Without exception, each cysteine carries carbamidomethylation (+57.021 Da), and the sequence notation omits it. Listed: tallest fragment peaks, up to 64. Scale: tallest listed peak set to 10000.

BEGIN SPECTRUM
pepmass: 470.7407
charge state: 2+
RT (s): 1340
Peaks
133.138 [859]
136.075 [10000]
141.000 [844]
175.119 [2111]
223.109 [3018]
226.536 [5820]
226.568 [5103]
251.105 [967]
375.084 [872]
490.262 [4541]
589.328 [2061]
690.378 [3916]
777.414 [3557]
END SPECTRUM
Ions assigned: {"y1": 175.119, "y4": 490.262, "y5": 589.328, "y6": 690.378, "y7": 777.414, "b2": 251.105, "a2": 223.109, "immonium Y": 136.075}
Candidates:
1) YSTVSVER 99%
Molecular formula: C40H65N11O15
Calculated mass: 939.4662 Da
Precursor error: +0.7 ppm
Matched intensity: 69%
Bond coverage: 5 of 7
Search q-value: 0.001
Measured neutral mass: 939.467 Da

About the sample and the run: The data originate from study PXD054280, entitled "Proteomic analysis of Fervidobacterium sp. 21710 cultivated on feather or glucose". Sample conditions: organism: Fervidobacterium sp; strain: DSM 21710; genome: CP126500. Proteins were digested with trypsin. Data were collected on Orbitrap Exploris 480.